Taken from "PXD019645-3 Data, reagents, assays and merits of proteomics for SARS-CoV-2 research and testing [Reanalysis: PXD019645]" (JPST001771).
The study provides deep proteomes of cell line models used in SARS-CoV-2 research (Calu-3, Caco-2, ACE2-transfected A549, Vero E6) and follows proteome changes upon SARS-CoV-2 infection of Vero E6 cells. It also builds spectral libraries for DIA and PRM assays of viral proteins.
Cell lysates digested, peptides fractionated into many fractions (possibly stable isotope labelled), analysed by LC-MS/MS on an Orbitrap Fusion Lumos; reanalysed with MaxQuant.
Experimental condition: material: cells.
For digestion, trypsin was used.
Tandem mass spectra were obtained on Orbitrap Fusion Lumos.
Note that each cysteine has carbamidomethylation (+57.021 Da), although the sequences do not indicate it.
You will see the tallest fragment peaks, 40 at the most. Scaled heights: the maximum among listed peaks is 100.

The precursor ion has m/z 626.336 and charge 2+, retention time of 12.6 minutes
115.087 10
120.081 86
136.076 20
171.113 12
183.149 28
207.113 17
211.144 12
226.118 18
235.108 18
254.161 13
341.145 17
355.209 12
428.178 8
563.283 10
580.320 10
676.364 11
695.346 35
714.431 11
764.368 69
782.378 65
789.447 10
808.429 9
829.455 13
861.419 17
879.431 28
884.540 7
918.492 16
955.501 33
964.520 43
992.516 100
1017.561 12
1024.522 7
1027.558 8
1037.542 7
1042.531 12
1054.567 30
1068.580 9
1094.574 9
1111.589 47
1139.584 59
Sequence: YAVEILTWEK - 90%
PTMs: none; Chemical formula: C60H90N12O17; Intensity explained: 12%; Cleavages seen: 5 of 9
Peak labels:
Y immonium: 136.076
b2: 235.108
a2: 207.113
y7: 918.492
y8: 1017.561
y5: 676.364
y4: 563.283
y6: 789.447